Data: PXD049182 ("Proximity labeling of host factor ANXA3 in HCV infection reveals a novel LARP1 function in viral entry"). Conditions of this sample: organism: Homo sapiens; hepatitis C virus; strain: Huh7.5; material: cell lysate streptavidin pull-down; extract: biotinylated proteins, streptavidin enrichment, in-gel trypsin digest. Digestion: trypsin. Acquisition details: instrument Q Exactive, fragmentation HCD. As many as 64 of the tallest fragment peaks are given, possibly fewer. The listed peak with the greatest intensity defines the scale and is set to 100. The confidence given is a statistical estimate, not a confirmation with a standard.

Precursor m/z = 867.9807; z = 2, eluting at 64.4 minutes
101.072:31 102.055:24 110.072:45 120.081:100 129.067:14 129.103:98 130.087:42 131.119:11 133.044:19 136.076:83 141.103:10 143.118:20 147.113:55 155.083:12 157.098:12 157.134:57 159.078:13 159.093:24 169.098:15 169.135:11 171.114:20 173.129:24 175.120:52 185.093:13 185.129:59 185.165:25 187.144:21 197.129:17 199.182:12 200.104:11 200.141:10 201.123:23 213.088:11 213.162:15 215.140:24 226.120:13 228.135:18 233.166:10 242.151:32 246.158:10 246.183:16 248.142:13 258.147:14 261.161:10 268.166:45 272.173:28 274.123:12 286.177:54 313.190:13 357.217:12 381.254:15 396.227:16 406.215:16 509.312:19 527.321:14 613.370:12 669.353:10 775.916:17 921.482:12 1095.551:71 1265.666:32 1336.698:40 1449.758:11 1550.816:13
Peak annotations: y1 +K (147.113) | y2 +V (246.183) | y3 +C(cam) (406.215) | y9 (1095.551) | y11 +GI (1265.666) | y12 +A (1336.698) | y14 +TI (1550.816) | y14++ (775.916) | b2 +AI (185.129) | b3 +T (286.177) | b6 +IAG (527.321) | y1-H2O (129.103) | y1-NH3 (130.087) | b3-H2O (268.166) | b4-H2O (381.254) | b6-H2O (509.312) | a2 (157.134) | IAG internal (242.151) | GIPQ internal (396.227) | immonium Q (101.072) | immonium C(cam) (133.044)
Top candidate: AITIAGIPQSIIEC(cam)VK, carrying a sodium ion in place of a proton (+21.982 Da) at an undetermined site
Confidence: fairly high
Observed mass: 1733.947 Da